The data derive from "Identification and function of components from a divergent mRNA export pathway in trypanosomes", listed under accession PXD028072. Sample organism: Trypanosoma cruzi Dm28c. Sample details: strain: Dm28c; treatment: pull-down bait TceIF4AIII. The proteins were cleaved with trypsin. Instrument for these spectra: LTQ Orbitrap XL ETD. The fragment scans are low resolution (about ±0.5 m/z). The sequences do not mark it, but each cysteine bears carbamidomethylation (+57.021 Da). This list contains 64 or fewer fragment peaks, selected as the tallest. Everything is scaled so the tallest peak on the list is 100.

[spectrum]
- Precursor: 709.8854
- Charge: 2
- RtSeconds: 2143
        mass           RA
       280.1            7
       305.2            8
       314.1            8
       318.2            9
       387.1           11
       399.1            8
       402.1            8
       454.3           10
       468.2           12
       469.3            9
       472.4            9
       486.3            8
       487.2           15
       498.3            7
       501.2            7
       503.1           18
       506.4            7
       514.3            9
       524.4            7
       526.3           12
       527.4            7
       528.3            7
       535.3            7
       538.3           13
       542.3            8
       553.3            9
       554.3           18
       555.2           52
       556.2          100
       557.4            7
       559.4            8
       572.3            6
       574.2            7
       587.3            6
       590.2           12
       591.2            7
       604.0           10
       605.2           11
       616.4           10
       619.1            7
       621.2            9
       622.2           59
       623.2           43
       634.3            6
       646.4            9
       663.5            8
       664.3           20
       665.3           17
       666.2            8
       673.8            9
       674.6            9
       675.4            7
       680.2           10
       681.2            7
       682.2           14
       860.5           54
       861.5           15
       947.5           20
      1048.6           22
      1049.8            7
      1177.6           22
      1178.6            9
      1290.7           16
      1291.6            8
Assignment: KLETSPFIEQAR (99%)
Modifications: none
Formula: C63H103N17O20
Calculated monoisotopic mass: 1417.7565 Da
Precursor error: -0.2 ppm
Explained intensity: 26%
Bonds covered: 7 of 11
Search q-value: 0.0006
Neutral mass: 1417.756 Da
Order not fixed by the main ion series: P6-F7, E9-R12
What each peak is: b4-H2O at 454.3, b4 at 472.4, y4-NH3 at 486.3, y4 at 503.1, b5-NH3 at 542.3, b5 at 559.4, y5 at 616.4, y7 at 860.5, y7+i at 861.5, y8 at 947.5, y9 at 1048.6, y10 at 1177.6, y10+i at 1178.6, y11 at 1290.7, y11+i at 1291.6